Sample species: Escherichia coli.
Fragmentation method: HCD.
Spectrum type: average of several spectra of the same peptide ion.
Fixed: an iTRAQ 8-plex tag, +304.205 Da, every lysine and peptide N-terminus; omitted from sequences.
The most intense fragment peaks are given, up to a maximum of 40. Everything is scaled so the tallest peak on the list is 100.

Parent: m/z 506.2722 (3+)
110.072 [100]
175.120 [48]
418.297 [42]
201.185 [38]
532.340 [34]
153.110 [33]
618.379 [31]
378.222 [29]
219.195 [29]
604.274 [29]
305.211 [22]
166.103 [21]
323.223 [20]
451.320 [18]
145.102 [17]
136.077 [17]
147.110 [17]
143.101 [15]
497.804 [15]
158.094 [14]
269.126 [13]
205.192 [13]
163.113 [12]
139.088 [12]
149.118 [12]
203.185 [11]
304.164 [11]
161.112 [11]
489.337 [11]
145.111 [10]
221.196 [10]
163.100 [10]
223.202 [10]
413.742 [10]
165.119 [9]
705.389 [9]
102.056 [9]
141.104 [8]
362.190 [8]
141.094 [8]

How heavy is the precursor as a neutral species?
In daltons, 1515.795, from (m/z − 1.00728) × 3.

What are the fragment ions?
immonium E (102.056), y1-NH3 (158.094), y1 (175.120), int NPG (269.126), y2 (304.164), tag ion (305.211), b1 (418.297), b2 (532.340), y5 (604.274)

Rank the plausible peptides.
INPGNIGNEER
Estimated confidence: 0.99

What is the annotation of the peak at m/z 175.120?
The ion observed at m/z 175.120 is y1. It represents the last residue (R), charge 1+.

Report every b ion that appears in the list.
b1 and b2.

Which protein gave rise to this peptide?
4-hydroxy-3-methylbut-2-en-1-yl diphosphate synthase (flavodoxin) (ispG, P62620), residues 107 to 117.